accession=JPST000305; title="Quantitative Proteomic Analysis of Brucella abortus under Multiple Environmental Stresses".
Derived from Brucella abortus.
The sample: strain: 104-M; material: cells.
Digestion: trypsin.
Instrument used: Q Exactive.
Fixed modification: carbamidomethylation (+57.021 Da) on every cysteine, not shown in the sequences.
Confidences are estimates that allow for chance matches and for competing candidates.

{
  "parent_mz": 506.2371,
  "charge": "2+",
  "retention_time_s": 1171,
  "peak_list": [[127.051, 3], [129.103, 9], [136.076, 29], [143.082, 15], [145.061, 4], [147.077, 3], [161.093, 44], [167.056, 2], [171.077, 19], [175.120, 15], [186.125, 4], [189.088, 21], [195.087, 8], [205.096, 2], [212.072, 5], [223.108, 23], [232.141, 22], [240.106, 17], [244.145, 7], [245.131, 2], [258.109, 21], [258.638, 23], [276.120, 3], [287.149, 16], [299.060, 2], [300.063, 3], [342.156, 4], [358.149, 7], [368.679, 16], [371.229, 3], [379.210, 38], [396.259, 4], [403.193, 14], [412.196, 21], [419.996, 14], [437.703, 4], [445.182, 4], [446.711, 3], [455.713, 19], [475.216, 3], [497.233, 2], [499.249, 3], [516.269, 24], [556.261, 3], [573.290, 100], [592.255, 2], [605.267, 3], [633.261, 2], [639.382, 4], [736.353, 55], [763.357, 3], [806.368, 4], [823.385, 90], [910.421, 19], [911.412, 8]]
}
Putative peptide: TSSYGHFGR
ID confidence: secure, 99%
Theoretical neutral mass: 1010.4570 Da; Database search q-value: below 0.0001; Protein: Methionine adenosyltransferase (metK, Q57AA5)
Matched peaks:
* 136.076 = imm. Y
* 161.093 = a2
* 171.077 = b2-H2O
* 175.120 = y1
* 189.088 = b2
* 195.087 = internal GH
* 205.096 = internal FG
* 232.141 = y2
* 258.109 = b3-H2O
* 258.638 = y4++
* 276.120 = b3
* 287.149 = y5++
* 342.156 = internal GHF
* 358.149 = internal YGH
* 368.679 = y6++
* 379.210 = y3
* 403.193 = y7-H2O++
* 412.196 = y7++
* 445.182 = internal SYGH
* 446.711 = y8-H2O++
* 455.713 = y8++
* 497.233 = p-H2O++
* 516.269 = y4
* 556.261 = y5-NH3
* 573.290 = y5
* 605.267 = a6
* 633.261 = b6
* 736.353 = y6
* 823.385 = y7
* 910.421 = y8